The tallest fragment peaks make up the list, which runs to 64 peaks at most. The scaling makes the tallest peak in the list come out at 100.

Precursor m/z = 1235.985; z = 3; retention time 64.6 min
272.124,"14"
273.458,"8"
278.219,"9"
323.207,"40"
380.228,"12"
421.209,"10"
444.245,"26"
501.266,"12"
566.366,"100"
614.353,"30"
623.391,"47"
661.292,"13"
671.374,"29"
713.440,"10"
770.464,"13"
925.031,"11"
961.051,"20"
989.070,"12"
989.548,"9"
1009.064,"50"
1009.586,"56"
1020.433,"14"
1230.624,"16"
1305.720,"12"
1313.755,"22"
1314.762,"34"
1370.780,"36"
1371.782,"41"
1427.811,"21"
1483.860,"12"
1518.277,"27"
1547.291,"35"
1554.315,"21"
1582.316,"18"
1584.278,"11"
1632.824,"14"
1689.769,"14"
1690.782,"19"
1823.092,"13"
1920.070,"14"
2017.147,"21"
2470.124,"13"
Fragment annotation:
y5	566.366
y6 +F	713.440
y12	1313.755
y13 +G	1370.780
y14 +L	1483.860
y18	1920.070
y19 +P	2017.147
y19++	1009.064
y28++	1518.277
b2 +(+57.02)-VD	272.124
b4 +KT	501.266
b6 +VA	671.374
b15	1689.769
PPK internal	323.207
PPPE internal	421.209
DKTV internal	444.245
PSTC(+57.02)SK internal	661.292
y12 iso1	1314.762
y13 iso1	1371.782
b15 iso1	1690.782
Best match: (+57.02)-VDKTVAPSTC(+57.02)SKPTC(+57.02)PPPELLGGPSVFIFPPKPK (confidence 15%); else VD(+57.02)KTVAPSTC(+57.02)SKPTC(+57.02)PPPELLGGPSVFIFPPKPK (confidence 15%)
Precursor neutral mass: 3704.933 Da

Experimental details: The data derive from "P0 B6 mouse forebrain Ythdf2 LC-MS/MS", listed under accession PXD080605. The biological material was derived from Mus musculus. Forebrain lysate co-immunoprecipitated with Ythdf2 antibody or IgG on Protein A/G Dynabeads; SDS-PAGE, in-gel reduction, alkylation and trypsin/Lys-C digestion; C18 cleanup; nanoLC (PepMap C18, 50 cm) on a Q Exactive Plus. Sample conditions: strain: C57BL/6; material: forebrain; time: postnatal day 0; genotype: Mettl14 conditional knockout (Nestin-Cre); treatment: IgG control pull-down; extract: co-immunoprecipitation, in-gel digest. Digestion was done with trypsin. Run on Q Exactive Plus, fragmented with HCD.